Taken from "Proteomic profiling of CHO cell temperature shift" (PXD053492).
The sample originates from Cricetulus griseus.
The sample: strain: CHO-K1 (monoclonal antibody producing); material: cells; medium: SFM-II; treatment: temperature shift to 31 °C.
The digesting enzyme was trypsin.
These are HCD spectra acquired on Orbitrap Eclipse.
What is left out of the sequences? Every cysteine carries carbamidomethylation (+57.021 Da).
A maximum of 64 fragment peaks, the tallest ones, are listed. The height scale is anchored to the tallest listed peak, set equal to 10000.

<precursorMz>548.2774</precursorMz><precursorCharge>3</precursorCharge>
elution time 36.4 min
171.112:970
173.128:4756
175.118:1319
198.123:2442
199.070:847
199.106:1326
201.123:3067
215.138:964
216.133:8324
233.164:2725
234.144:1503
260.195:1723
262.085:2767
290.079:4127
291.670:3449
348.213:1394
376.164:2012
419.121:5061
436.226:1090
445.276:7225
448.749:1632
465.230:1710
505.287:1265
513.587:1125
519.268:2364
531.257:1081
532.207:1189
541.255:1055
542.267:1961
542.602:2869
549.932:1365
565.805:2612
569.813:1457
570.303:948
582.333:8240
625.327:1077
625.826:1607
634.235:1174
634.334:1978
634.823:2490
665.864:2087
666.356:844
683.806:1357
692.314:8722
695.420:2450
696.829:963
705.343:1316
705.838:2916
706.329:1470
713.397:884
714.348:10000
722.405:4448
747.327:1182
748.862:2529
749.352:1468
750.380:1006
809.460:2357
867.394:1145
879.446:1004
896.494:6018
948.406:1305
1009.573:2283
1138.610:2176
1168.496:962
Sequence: SKCEELSNLHGQLK
Estimated probability: 0.99
Chemical formula: C68H115N21O24S | Theoretical neutral mass: 1641.8145 Da | Error: -2.5 ppm | Explained intensity: 74% | Backbone bonds with an ion: 12 of 13 | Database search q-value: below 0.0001
Ion assignments:
| m/z | ion |
|---|---|
| 260.195 | y2 |
| 445.276 | y4 |
| 582.333 | y5 |
| 291.670 | y5^2+ |
| 695.420 | y6 |
| 348.213 | y6^2+ |
| 809.460 | y7 |
| 896.494 | y8 |
| 448.749 | y8^2+ |
| 1009.573 | y9 |
| 505.287 | y9^2+ |
| 1138.610 | y10 |
| 569.813 | y10^2+ |
| 634.334 | y11^2+ |
| 714.348 | y12^2+ |
| 519.268 | y13^3+ |
| 216.133 | b2 |
| 376.164 | b3 |
| 747.327 | b6 |
| 948.406 | b8 |
| 692.314 | b12^2+ |
| 748.862 | b13^2+ |
| 625.327 | y11-18^2+ |
| 625.826 | y11-17^2+ |
| 705.343 | y12-18^2+ |
| 705.838 | y12-17^2+ |
| 198.123 | b2-18 |
| 199.106 | b2-17 |
| 683.806 | b12-17^2+ |
| 542.602 | parent-17^3+ |
| 173.128 | internal-LS-28 |
| 201.123 | internal-LS |
| 262.085 | internal-CE-28 |
| 290.079 | internal-CE |
| 419.121 | internal-CEE |
| 436.226 | internal-LHGQ |
| 532.207 | internal-CEEL |